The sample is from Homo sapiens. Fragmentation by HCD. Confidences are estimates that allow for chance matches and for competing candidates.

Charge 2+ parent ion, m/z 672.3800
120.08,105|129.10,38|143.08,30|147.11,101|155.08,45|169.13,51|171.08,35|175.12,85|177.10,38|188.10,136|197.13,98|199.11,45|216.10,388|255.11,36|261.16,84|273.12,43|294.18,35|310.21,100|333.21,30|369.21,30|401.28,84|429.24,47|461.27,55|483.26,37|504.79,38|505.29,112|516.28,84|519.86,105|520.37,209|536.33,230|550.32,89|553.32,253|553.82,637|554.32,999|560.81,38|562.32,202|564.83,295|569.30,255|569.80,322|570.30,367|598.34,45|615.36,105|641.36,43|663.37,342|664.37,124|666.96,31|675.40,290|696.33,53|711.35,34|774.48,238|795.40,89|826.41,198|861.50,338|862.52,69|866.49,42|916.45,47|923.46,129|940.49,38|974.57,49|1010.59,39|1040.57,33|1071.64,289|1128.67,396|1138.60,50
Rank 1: NTGPLSVLTQSVK, 99%
PTMs: none
Formula: C58H102N16O20
Protein's organism: Homo sapiens
Peaks accounted for: 129.10 (y1-H2O+) | 147.11 (y1+) | 188.10 (a2+) | 216.10 (b2+) | 255.11 (b3-H2O+) | 273.12 (b3+) | 333.21 (y3+) | 369.21 (int(TGPL)) | 461.27 (y4+) | 483.26 (b5+) | 536.33 (y10++) | 562.32 (y5+) | 564.83 (y11++) | 615.36 (y12++) | 663.37 (prec-H2O++) | 675.40 (y6+) | 774.48 (y7+) | 861.50 (y8+) | 1071.64 (y10+) | 1128.67 (y11+)